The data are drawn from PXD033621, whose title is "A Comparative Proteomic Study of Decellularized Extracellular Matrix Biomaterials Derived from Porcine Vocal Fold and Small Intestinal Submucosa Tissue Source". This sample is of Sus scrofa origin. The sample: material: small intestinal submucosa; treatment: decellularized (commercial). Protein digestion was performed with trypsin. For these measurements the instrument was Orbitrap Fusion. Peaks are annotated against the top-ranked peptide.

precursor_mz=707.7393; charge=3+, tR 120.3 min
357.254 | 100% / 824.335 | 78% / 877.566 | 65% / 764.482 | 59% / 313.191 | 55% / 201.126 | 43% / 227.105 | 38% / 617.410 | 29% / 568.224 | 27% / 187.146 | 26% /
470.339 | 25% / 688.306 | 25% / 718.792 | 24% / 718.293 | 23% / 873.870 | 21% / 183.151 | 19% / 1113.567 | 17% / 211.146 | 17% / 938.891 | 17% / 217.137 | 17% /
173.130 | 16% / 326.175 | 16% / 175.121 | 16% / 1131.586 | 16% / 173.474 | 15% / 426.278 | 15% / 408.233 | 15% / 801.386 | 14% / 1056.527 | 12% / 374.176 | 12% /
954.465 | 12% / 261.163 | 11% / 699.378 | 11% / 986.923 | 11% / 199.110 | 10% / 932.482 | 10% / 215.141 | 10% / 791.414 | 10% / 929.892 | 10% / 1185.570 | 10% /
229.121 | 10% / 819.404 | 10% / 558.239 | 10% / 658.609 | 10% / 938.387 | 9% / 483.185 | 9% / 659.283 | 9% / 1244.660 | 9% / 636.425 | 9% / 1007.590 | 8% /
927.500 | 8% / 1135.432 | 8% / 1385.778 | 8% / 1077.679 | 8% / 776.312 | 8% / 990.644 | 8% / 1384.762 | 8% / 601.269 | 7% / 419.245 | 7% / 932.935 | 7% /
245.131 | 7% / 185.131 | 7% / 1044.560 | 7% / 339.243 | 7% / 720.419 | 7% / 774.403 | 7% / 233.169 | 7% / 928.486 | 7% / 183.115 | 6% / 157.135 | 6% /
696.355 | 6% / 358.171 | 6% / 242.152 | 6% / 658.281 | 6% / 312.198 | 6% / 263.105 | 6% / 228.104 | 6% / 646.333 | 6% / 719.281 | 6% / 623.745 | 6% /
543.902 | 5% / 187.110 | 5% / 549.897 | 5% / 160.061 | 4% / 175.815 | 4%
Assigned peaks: {"y3": 357.254, "y7": 877.566, "y6": 764.482, "b3": 313.191, "y5": 617.410, "y4": 470.339, "b11-H2O": 1113.567, "b11": 1131.586, "b4": 426.278, "int IFF": 408.233, "b12": 1244.660, "y9": 1077.679, "y8": 990.644, "y12": 1384.762, "b2": 185.131, "b10": 1044.560, "y3-H2O": 339.243, "a2": 157.135, "int PLT": 312.198}
Possible sequences:
1. IAQLPLTGSM[Dioxidation]SIIFFLPLK - 85%
Chemical formula: C101H165N21O26S
Precursor error: +0.3 ppm
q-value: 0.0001
Precursor neutral mass: 2120.196 Da
Residues whose order the peaks leave open: I1-A2, P5-T7, G8-M10, P17-K19